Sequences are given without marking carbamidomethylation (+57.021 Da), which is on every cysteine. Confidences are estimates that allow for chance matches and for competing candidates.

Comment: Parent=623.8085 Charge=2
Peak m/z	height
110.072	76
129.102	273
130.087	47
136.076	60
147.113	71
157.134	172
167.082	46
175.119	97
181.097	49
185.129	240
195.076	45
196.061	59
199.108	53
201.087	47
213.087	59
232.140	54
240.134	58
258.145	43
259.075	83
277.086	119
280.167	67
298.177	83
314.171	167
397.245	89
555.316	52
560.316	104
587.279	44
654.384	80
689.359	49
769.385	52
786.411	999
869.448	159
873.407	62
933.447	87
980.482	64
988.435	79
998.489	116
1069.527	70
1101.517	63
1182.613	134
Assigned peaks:
786.411 y7+
185.129 b2+
157.134 a2+
314.171 b3+
869.448 y8-CH4SO+
277.086 int. EM[Oxidation]
998.489 y9-CH4SO+
560.316 y5+
175.119 y1+
933.447 y8+
259.075 int. EM[Oxidation]-H2O
1069.527 y10-CH4SO+
232.140 y2+
769.385 y7-NH3+
689.359 y6+
201.087 int. AE
Rank 1: LAEM[Oxidation]PENTLGR, probability 0.99
Calculated monoisotopic mass: 1245.6023 Da
Precursor mass error: +0.1 ppm
Backbone bonds with an ion: 7 of 10
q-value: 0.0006
Order not shown by the fragments: L1-A2, N7-L9

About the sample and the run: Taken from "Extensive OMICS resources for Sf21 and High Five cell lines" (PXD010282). Species in the dataset: Spodoptera frugiperda and Trichoplusia ni. Experimental condition: strain: Sf21; material: cells; extract: tryptic peptides, high pH reversed-phase prefractionated; method: MaxQuant Andromeda peak list, HCD FTMS. enzyme=trypsin. Multiply charged fragments may be listed at their singly charged m/z, since the data were charge-deconvoluted.